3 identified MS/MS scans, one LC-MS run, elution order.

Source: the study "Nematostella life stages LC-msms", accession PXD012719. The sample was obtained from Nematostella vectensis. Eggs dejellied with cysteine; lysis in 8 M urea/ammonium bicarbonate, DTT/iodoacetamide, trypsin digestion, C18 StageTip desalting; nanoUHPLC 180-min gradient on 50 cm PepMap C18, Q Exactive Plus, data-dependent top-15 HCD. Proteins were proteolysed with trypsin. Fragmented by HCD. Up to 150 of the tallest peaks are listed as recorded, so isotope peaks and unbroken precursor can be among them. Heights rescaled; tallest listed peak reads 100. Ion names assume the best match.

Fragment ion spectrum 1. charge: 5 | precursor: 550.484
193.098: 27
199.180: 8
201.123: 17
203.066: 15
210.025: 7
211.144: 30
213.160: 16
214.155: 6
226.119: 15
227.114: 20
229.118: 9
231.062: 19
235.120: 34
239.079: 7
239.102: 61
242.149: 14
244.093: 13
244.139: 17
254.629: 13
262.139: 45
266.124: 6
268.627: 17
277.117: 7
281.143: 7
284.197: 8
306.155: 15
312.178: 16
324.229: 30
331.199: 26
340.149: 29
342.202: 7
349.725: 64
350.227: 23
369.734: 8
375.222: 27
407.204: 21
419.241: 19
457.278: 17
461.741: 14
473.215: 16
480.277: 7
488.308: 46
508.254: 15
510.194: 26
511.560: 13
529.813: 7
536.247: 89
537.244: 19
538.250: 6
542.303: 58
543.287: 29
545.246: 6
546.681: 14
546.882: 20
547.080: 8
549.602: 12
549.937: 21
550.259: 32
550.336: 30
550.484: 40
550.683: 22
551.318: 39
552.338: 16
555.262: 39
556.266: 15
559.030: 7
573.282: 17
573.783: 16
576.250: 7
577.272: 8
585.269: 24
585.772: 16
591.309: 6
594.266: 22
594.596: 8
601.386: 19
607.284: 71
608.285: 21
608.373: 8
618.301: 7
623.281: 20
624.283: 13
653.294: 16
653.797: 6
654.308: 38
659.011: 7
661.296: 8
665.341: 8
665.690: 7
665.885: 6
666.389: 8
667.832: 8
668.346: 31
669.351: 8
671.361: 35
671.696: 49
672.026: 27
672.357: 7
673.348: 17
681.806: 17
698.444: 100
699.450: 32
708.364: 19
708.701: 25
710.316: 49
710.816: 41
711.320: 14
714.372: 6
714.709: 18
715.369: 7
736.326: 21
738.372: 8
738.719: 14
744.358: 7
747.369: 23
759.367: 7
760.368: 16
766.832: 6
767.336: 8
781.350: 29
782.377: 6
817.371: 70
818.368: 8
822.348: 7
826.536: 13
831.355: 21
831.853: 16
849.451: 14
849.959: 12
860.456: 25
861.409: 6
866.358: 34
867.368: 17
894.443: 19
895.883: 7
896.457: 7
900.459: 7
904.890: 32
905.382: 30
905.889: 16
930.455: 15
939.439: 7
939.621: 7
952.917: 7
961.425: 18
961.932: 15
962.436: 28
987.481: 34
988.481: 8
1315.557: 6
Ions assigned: y2 = 262.14, y3 = 375.22, y4 = 488.31, y5 = 601.39, y6 = 698.44, y6 2+ = 349.73, y7 = 826.54, y8 = 939.62, y10 2+ = 608.37, y11 2+ = 665.89, y14 2+ = 849.45, y17 3+ = 671.36, y18 3+ = 714.37, b2 = 244.14, b3 = 407.20, b4 = 536.25, b4 2+ = 268.63, b5 = 607.28, b6 = 736.33, b12 3+ = 473.22, b13 2+ = 766.83, b13 3+ = 511.56, b14 2+ = 831.36, b15 2+ = 904.89, b16 2+ = 961.43, b2-NH3 = 227.11, b10-H2O 2+ = 585.27, b14-H2O 2+ = 822.35, b15-H2O 2+ = 895.88, b16-NH3 2+ = 952.92, a4 = 508.25, prec-H2O 5+ = 546.68, prec-NH3 5+ = 546.88, int PII = 324.23, int IID = 342.20, int PIIID = 552.34, y6 2+ isotope = 350.23, prec-NH3 5+ isotope = 547.08, b10-H2O 2+ isotope = 585.77, b5 isotope = 608.29, y11 2+ isotope = 666.39, y17 3+ isotope = 671.70, y17 3+ 2nd isotope = 672.03, y17 3+ 3rd isotope = 672.36, y6 isotope = 699.45, y18 3+ isotope = 714.71, b13 2+ isotope = 767.34, b14 2+ isotope = 831.85, y14 2+ isotope = 849.96, b16 2+ isotope = 961.93, b16 2+ 2nd isotope = 962.44
Proposed peptides:
* SRYEAEGEKHETDEFLKPIIIDK via the M+1 peak (0.99)
Backbone bonds with an ion: 16 of 22

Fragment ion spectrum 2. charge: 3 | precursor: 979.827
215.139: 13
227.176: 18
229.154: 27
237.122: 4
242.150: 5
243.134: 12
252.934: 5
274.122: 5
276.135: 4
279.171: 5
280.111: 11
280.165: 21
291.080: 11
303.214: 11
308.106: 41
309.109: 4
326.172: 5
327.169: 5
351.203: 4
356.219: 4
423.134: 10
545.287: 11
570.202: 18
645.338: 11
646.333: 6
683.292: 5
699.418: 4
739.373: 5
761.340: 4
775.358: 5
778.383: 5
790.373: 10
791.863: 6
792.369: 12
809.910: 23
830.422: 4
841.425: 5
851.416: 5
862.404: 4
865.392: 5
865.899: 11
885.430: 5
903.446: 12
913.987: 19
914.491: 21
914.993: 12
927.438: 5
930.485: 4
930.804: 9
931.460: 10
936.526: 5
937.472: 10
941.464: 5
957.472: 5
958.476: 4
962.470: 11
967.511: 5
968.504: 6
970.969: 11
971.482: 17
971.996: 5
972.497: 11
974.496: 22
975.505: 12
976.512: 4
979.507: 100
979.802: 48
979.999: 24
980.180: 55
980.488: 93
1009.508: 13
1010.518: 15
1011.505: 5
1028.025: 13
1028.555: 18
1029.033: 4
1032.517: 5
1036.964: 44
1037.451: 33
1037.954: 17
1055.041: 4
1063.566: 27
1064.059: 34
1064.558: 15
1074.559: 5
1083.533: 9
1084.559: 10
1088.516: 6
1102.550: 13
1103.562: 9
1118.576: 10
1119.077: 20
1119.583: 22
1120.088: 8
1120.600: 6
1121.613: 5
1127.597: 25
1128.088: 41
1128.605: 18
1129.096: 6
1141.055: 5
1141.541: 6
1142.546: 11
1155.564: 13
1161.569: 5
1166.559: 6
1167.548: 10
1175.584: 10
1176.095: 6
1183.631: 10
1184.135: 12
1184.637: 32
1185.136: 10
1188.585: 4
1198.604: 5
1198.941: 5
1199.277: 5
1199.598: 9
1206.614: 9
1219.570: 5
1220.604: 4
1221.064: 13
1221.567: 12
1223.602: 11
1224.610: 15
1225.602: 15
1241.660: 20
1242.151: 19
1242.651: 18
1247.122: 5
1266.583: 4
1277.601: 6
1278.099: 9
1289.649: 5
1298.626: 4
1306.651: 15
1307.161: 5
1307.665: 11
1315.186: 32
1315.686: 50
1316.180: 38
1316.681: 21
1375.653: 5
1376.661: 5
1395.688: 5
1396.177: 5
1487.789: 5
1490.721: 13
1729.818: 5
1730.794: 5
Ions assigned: y2 = 303.21, y6 = 790.37, y7 = 903.45, y8 = 974.50, y9 = 1102.55, y16 2+ = 913.99, y18 2+ = 1028.03, y19 2+ = 1063.57, y20 2+ = 1127.60, y22 2+ = 1241.66, y23 2+ = 1315.19, b2 = 308.11, b4 = 570.20, b5 = 683.29, b10 = 1266.58, b24 2+ = 1395.69, y7-H2O = 885.43, y8-NH3 = 957.47, y9-H2O = 1084.56, y10-NH3 = 1198.60, y19-NH3 2+ = 1055.04, y20-H2O 2+ = 1118.58, y20-NH3 2+ = 1119.08, y23-NH3 2+ = 1306.65, a2 = 280.11, int C[+57.0215]FD = 423.13, b2 isotope = 309.11, y16 2+ isotope = 914.49, y16 2+ 2nd isotope = 914.99, y8-NH3 isotope = 958.48, y8 isotope = 975.51, y8 2nd isotope = 976.51, y19 2+ isotope = 1064.06, y19 2+ 2nd isotope = 1064.56, y9 isotope = 1103.56, y20-NH3 2+ isotope = 1119.58, y20-NH3 2+ 2nd isotope = 1120.09, y10-NH3 isotope = 1199.60, y22 2+ isotope = 1242.15, y22 2+ 2nd isotope = 1242.65, y23-NH3 2+ isotope = 1307.16, y23-NH3 2+ 2nd isotope = 1307.67, y23 2+ isotope = 1315.69, y23 2+ 2nd isotope = 1316.18, y23 2+ 3rd isotope = 1316.68
Proposed peptides:
* FC[+57.0215]FDIQALDRPGSITLQALNEEDRK via the M+1 peak (0.99)
Backbone bonds with an ion: 14 of 24
From protein: Rho GTPase-activating protein 26 (NEMVEDRAFT_v1g201260, A7RS04)

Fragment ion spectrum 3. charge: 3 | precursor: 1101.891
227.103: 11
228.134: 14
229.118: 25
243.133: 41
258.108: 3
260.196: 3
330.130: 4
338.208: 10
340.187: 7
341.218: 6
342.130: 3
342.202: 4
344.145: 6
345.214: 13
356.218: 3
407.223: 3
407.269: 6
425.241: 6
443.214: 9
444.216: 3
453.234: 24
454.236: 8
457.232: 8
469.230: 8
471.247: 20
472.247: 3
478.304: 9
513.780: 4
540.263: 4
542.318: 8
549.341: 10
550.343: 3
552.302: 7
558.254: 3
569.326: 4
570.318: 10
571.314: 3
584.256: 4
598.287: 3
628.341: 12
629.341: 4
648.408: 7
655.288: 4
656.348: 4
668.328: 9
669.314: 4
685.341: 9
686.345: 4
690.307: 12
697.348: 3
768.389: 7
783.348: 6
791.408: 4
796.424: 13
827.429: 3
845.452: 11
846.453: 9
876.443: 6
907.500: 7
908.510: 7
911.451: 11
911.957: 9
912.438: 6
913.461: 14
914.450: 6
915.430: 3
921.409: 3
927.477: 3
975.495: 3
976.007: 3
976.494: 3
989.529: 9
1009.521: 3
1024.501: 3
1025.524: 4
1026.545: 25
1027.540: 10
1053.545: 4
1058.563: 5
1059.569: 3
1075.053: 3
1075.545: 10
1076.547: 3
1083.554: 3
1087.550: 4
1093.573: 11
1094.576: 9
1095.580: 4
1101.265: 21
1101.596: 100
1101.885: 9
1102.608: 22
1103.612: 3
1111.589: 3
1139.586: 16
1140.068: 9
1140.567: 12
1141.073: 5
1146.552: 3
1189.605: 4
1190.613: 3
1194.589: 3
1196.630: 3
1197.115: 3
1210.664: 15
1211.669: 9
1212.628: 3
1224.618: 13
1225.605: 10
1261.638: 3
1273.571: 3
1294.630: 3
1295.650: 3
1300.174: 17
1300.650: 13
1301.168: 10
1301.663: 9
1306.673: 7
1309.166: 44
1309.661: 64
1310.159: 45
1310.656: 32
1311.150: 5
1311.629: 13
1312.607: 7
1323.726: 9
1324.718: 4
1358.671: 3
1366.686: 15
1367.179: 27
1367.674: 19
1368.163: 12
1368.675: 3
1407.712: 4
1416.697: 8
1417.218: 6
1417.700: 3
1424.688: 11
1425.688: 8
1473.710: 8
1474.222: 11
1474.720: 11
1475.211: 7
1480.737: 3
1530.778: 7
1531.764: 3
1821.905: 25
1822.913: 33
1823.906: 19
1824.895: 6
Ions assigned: y2 = 260.20, y3 = 407.27, y4 = 478.30, y5 = 549.34, y6 = 648.41, y8 = 907.50, y9 = 1093.57, y16 = 1821.91, y17 2+ = 975.50, y19 2+ = 1075.05, y20 2+ = 1139.59, y23 2+ = 1309.17, y24 2+ = 1366.69, y26 2+ = 1473.71, b2 = 243.13, b3 = 356.22, b4 = 471.25, b5 = 570.32, b6 = 685.34, b8 = 911.45, b9 = 1024.50, b11 = 1224.62, b13 = 1480.74, y11-NH3 = 1306.67, y23-H2O 2+ = 1300.17, y23-NH3 2+ = 1300.65, y25-NH3 2+ = 1407.71, b3-H2O = 338.21, b4-H2O = 453.23, b5-H2O = 552.30, a5 = 542.32, int DVD = 330.13, int PEI = 340.19, int VVAA = 341.22, int DPE = 342.13, int LLD = 342.20, int LDVD = 443.21, int PEIE = 469.23, int PEIEA = 540.26, int PGTNEV = 598.29, int PEIEAQ = 668.33, int LDVD isotope = 444.22, b4-H2O isotope = 454.24, b4 isotope = 472.25, y5 isotope = 550.34, b6 isotope = 686.35, y8 isotope = 908.51, y9 isotope = 1094.58, y9 2nd isotope = 1095.58, y23 2+ isotope = 1309.66, y23 2+ 2nd isotope = 1310.16, y23 2+ 3rd isotope = 1310.66, y24 2+ isotope = 1367.18, y24 2+ 2nd isotope = 1367.67, y26 2+ isotope = 1474.22, y26 2+ 2nd isotope = 1474.72, y26 2+ 3rd isotope = 1475.21, y16 isotope = 1822.91, y16 2nd isotope = 1823.91, y16 3rd isotope = 1824.90
Proposed peptides:
* ELLDVDPEIEAQKPGTNEVMWC[+57.0215]VVAAFIK via the M+2 peak (0.99)
Backbone bonds with an ion: 18 of 28
From protein: Golgi phosphoprotein 3 (NEMVEDRAFT_v1g181456, A7RSE7)